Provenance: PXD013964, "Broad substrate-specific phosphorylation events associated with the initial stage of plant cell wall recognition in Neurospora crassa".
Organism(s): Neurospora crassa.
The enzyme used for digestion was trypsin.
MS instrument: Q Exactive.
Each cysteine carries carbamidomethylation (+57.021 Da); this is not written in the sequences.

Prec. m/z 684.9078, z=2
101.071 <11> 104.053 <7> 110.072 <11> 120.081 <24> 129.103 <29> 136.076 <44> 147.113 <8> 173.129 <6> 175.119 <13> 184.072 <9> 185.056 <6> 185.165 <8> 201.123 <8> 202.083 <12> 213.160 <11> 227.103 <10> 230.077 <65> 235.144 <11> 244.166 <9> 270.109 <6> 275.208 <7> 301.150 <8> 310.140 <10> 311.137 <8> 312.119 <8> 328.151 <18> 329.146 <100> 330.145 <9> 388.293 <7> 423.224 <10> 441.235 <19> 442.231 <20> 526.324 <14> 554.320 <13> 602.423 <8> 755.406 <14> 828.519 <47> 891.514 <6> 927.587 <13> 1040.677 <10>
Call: NDVLVPETLLKK
Certainty: firm
Alternatives: -
Formula: C62H109N15O19
Theoretical neutral mass: 1367.8024 Da
Precursor error: -1.0 ppm
Share of listed intensity explained: 67%
Protein match: Large ribosomal subunit protein uL30 (rpl-7, Q7SBD5)
Protein's organism: Neurospora crassa
Measured neutral mass: 1367.801 Da
Fragment assignments: y1-H2O+ (129.103), y1+ (147.113), int. VL-CO (185.165), a2+ (202.083), int. VL (213.160), int. PE (227.103), b2+ (230.077), y2+ (275.208), a3+ (301.150), int. PET-H2O (310.140), b3-H2O+ (311.137), b3-NH3+ (312.119), int. PET (328.151), b3+ (329.146), y3+ (388.293), int. PETL (441.235), b4+ (442.231), int. PETLL (554.320), y5+ (602.423), y7+ (828.519), y8+ (927.587), y9+ (1040.677)